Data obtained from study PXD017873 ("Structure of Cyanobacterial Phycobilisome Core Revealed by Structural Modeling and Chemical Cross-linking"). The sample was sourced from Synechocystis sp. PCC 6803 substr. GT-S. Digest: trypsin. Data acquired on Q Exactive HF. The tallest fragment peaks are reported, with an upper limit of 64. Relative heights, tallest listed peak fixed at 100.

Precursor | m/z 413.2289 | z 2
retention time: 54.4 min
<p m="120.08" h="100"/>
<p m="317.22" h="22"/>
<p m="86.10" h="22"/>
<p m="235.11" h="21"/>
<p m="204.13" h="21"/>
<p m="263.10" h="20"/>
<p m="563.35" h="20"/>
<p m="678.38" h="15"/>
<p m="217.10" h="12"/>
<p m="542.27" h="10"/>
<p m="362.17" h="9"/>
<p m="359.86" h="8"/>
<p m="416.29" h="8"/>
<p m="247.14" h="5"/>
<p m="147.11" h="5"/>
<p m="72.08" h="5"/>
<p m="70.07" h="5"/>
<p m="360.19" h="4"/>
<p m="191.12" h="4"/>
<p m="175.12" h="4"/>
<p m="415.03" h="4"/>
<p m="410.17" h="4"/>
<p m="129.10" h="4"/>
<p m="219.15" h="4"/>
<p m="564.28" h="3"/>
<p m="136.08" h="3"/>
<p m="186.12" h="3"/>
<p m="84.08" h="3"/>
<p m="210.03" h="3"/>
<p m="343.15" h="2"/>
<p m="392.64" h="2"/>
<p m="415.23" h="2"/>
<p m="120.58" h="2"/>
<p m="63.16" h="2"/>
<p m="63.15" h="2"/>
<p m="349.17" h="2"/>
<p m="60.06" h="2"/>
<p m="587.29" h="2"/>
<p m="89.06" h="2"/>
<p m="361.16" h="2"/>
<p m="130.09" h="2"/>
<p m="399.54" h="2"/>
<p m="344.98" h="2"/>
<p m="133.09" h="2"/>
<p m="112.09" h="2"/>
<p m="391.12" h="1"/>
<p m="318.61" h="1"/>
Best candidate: FDFVIGK
Reliability: confident, 99%
Mods: none
Share of listed intensity explained: 76%
From protein: Allophycocyanin alpha chain (apcA, Q01951)
Protein positions: 153-159
Organism: Synechocystis sp.
Order not fixed by the main ion series: none
Explained peaks: 72.08 = immonium V, 84.08 = immonium K-NH3, 86.10 = immonium L/I, 120.08 = immonium F, 129.10 = y1-H2O, 130.09 = y1-NH3, 147.11 = y1, 186.12 = y2-H2O, 204.13 = y2, 219.15 = FV-CO internal, 235.11 = a2, 247.14 = FV internal, 263.10 = b2, 317.22 = y3, 362.17 = DFV internal, 410.17 = b3, 416.29 = y4, 563.35 = y5, 678.38 = y6